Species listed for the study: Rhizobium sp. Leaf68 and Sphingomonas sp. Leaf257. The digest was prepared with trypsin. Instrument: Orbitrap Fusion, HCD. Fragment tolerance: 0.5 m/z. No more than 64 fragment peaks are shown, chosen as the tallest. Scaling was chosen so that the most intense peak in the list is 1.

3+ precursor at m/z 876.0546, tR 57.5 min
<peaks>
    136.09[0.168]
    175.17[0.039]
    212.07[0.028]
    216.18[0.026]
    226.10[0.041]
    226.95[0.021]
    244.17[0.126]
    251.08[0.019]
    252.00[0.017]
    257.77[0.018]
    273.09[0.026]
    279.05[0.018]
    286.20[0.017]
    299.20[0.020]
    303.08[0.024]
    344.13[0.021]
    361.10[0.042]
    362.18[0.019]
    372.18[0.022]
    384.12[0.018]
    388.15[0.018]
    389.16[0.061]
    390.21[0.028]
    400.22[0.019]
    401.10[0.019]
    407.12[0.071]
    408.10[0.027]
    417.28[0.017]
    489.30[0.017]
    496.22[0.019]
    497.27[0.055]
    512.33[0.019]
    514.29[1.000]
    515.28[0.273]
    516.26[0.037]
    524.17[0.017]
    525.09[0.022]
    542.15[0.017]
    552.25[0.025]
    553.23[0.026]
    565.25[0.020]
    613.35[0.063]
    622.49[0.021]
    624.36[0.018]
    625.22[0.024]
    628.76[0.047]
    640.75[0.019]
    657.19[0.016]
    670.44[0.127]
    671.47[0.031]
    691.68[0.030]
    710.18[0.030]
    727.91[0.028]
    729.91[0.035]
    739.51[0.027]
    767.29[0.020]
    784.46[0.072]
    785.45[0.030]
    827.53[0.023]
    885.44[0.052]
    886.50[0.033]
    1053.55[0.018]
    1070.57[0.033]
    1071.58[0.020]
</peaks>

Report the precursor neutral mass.
Multiplying (m/z − 1.00728) by 3 gives a neutral mass of 2625.142 Da.

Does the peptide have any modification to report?
No reportable modification.

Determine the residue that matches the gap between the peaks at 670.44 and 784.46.
The gap comes to 114.02. The residue that fits is asparagine (N), residue mass 114.04.

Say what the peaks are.
175.17 y1 +R, 514.29 y4 +PNQ, 613.35 y5 +V, 670.44 y6 +G, 784.46 y7 +N, 885.44 y8 +T, 1070.57 y10 +GQ, 244.17 b2 +EN, 407.12 b3 +Y, 497.27 y4-NH3, 729.91 y13-H2O++, 226.10 b2-H2O, 389.16 b3-H2O, 552.25 b4-H2O, 553.23 b4-NH3, 216.18 a2, 136.09 Imm-Y, 408.10 b3 isotope, 515.28 y4 isotope, 671.47 y6 isotope, 785.45 y7 isotope, 886.50 y8 isotope, 1071.58 y10 isotope

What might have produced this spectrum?
ENYYSSFTSAQDYGQTNGVPNQR
Match probability: 99%

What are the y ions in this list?
y1, y4, y5, y6, y7, y8 and y10.

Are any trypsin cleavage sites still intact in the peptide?
No.

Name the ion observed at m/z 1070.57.
The signal at m/z 1070.57 is annotated y10: the last 10 residues (GQTNGVPNQR), charge 1+.

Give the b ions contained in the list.
b2 and b3.